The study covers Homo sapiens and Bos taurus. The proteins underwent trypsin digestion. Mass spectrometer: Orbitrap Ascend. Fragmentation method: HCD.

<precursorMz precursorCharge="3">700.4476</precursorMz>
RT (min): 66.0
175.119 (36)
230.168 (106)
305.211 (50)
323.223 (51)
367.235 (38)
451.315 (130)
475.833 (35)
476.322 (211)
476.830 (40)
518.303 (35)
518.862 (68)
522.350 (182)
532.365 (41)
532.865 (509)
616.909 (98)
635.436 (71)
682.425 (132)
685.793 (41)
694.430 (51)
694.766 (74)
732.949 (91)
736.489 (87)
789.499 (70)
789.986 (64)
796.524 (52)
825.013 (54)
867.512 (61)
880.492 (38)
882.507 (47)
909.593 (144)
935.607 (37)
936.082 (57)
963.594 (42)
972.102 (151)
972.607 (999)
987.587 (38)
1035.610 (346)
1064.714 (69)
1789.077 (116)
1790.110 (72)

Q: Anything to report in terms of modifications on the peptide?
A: Yes. Modification list: a TMTpro tag on the N-terminus, a TMTpro tag on K3 and a TMTpro tag on K11.

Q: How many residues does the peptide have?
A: Its length is 11 residues.

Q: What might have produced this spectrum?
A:
1. (tmtpro)-TLK(tmtpro)IPAMTIAK(tmtpro) 99%

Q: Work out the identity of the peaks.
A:
tag ion 305.211
y1 451.315
b3(2+) 476.322
y7(2+) 518.303
y2 522.350
b4(2+) 532.865
b6(2+) 616.909
y3 635.436
b7(2+) 682.425
p-18(3+) 694.430
p-17(3+) 694.766
b8(2+) 732.949
y4 736.489
b9(2+) 789.499
b10(2+) 825.013
y5 867.512
y7 1035.610
b4 1064.714

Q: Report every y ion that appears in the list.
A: y1, y2, y3, y4, y5 and y7.

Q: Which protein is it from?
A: 60 kDa heat shock protein, mitochondrial (HSPD1, P10809, Homo sapiens), residues 471 to 481 (shared; other genes: 1).